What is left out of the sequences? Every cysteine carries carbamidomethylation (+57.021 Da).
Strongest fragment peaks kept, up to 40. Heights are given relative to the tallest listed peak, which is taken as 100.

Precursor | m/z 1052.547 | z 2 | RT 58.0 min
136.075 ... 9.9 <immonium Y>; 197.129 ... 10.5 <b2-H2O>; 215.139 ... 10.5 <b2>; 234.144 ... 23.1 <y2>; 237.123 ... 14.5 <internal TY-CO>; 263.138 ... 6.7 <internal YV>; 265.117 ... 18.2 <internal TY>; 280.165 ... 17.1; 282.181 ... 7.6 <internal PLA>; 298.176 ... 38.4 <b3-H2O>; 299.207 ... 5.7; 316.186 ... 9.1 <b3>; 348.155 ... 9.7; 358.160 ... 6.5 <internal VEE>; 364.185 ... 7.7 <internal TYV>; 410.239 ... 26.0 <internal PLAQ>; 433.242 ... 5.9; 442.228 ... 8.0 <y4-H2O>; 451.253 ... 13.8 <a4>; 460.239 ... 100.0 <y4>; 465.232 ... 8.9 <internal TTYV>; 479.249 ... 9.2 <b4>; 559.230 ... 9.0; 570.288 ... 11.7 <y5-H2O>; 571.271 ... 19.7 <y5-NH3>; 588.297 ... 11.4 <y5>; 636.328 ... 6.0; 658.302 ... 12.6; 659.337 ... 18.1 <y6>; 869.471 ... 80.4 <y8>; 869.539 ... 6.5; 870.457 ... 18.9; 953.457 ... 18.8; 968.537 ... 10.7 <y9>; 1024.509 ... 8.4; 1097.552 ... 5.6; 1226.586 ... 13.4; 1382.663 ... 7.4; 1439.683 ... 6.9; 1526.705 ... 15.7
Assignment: LTTYVSGGVEEVPLAQPESK 90%
PTMs: none | Formula: C93H150N22O33 | Calculated monoisotopic mass: 2103.0736 Da | Cleavages seen: 9 of 19 | From protein: Collagen alpha-3(VI) chain (COL6A3, P12111) | Protein positions: 816-835 | Protein's organism: Homo sapiens | Neutral mass: 2103.079 Da

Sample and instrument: The biological material was derived from Homo sapiens. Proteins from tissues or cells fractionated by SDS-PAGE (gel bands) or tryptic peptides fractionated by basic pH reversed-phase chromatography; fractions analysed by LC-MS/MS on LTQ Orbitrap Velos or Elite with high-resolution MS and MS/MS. Conditions of this sample: clinical group: histologically normal; time: adult; material: ovary; extract: basic reversed-phase peptide fractionation; method: basic reversed-phase fractionation, LTQ Orbitrap Elite; fraction: 08. Fragment ions were generated by HCD.